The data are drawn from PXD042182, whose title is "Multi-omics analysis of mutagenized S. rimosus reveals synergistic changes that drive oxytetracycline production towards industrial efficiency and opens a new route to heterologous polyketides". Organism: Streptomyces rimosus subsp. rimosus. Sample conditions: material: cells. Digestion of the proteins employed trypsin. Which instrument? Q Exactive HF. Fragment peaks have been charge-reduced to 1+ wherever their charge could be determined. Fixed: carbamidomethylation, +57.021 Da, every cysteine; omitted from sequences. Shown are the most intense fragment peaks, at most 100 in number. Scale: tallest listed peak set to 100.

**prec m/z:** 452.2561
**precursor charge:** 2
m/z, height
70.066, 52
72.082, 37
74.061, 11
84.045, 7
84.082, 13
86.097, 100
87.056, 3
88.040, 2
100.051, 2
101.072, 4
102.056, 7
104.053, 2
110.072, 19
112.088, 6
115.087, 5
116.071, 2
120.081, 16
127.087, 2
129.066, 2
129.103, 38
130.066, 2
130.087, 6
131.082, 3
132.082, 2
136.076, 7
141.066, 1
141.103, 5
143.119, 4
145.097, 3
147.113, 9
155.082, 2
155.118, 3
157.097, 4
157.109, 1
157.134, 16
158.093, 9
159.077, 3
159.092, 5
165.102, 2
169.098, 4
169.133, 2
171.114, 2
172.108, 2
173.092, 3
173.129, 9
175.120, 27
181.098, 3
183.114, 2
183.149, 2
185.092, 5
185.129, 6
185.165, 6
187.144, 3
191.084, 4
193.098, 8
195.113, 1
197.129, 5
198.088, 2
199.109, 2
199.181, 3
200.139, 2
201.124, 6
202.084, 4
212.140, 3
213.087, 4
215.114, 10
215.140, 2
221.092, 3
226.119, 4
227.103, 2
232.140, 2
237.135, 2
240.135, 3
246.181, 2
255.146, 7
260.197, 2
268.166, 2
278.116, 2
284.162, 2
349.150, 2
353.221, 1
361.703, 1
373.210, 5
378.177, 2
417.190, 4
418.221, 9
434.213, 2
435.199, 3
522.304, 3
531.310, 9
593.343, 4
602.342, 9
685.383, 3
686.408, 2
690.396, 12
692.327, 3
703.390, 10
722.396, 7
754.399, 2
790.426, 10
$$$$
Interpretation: LSTALGWR - 0.99
Molecular formula: C41H66N12O11
Share of listed intensity explained: 34%
Cleavages seen: 6 of 7
Species: Streptomyces rimosus
Precursor neutral mass: 902.498 Da
Peak identities:
mz,ion
74.061,immonium T
86.097,immonium L/I
112.088,immonium R-NH3
157.109,y1-H2O
158.093,y1-NH3
159.092,immonium W
173.129,a2
175.120,y1
183.114,b2-H2O
201.124,b2
284.162,b3-H2O
373.210,b4
418.221,y3
531.310,y4
602.342,y5
685.383,y6-H2O
703.390,y6
790.426,y7